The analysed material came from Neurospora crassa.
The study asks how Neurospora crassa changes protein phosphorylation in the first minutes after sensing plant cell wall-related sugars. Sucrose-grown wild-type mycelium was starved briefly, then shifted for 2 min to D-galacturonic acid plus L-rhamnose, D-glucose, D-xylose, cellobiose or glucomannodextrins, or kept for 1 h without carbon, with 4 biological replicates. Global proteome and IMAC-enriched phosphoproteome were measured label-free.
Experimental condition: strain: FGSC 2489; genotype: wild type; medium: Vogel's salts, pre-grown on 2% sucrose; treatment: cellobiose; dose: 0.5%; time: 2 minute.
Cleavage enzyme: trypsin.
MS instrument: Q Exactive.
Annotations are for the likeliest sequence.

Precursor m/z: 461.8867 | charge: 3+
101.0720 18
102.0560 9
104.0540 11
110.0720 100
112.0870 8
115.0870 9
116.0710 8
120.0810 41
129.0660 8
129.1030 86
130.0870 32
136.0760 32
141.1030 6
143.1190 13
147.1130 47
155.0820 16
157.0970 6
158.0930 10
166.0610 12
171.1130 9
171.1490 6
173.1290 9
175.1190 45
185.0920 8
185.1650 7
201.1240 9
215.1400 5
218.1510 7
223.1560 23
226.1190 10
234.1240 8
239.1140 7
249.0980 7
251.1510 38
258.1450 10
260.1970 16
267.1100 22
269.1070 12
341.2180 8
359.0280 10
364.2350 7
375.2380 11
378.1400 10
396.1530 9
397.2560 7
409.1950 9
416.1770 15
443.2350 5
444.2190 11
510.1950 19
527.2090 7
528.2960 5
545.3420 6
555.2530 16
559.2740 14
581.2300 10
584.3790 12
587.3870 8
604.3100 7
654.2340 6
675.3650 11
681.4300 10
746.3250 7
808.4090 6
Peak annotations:
101.0720 Q immonium
102.0560 E immonium
104.0540 M immonium
110.0720 H immonium
120.0810 F immonium
129.1030 y1-18
130.0870 y1-17
147.1130 y1
239.1140 a2
249.0980 b2-18
260.1970 y2
267.1100 b2
378.1400 b3-18
396.1530 b3
397.2560 y3
416.1770 internal FMH
510.1950 b4
528.2960 y4
559.2740 y9^2+
581.2300 b5
675.3650 y5
Putative peptide: HEENAQFMHIK
Confidence in the match: high, 99%
Molecular formula: C60H90N18O18S; Theoretical neutral mass: 1382.6401 Da; Precursor mass error: -1.3 ppm; Share of listed intensity explained: 51%; Bond coverage: 9 of 10; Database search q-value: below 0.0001; Protein: HSF-type DNA-binding domain-containing protein (hsf-2, Q7RV23); Neutral mass: 1382.638 Da; Stretches of unproven order: H1-E2